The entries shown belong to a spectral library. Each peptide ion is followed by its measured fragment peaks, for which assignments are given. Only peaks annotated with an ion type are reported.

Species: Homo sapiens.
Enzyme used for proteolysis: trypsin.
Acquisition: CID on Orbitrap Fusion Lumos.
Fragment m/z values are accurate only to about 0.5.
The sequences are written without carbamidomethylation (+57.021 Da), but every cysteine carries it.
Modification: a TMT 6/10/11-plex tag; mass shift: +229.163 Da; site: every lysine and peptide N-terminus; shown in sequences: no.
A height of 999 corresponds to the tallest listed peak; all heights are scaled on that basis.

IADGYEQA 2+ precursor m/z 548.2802
200.10 104 y2-H2O
218.20 160 y2
329.14 55 y3-H2O
330.16 115 y3-NH3
343.31 36 b1
347.22 71 y3
414.36 92 b2
529.40 53 b3
539.43 531 precursor-H2O²⁺
586.41 170 b4
682.32 40 y6
731.45 49 b5-H2O
749.50 999 b5
878.53 840 b6
Conf.: 0.99